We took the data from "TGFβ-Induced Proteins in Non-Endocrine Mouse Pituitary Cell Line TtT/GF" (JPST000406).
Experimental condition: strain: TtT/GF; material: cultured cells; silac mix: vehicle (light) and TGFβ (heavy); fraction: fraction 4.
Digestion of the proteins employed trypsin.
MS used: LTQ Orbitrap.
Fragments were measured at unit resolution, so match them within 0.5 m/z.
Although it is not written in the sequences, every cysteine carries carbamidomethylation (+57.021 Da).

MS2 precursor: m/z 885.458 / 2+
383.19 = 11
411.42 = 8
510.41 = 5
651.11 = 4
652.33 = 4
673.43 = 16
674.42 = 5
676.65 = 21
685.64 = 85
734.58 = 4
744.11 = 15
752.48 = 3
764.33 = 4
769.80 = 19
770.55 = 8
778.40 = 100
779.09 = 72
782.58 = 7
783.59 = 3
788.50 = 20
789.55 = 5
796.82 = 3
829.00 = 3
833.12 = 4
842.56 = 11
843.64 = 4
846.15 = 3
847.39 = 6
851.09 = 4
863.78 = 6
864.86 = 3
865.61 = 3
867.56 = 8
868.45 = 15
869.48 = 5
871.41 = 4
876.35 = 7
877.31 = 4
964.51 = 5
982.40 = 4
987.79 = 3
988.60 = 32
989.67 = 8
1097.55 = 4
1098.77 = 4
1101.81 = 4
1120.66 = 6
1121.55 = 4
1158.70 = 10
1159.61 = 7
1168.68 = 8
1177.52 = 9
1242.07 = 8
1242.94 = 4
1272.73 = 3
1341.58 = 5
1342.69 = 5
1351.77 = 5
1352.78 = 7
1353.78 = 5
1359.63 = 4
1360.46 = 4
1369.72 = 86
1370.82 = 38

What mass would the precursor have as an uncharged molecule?
The value is 1768.901 Da, the product of (m/z − 1.00728) and 2.

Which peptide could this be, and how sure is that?
1. ITWPNGLTVDYVTER[Label:13C(6)]	99%

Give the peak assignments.
- 383.19: b3-H2O
- 411.42: y3
- 510.41: y4
- 673.43: y5
- 674.42: y5 iso1
- 676.65: y12-H2O^2
- 685.64: y12^2
- 778.40: y13^2
- 782.58: b7
- 783.59: b7 iso1
- 788.50: y6
- 789.55: y6 iso1
- 829.00: y14^2
- 865.61: b8-H2O
- 964.51: b9-H2O
- 988.60: y8
- 989.67: y8 iso1
- 1097.55: b10
- 1101.81: y9
- 1158.70: y10
- 1159.61: y10 iso1
- 1272.73: y11
- 1342.69: b12-NH3
- 1351.77: y12-H2O
- 1352.78: y12-NH3
- 1353.78: y12-NH3 iso1
- 1359.63: b12
- 1360.46: b12 iso1
- 1369.72: y12
- 1370.82: y12 iso1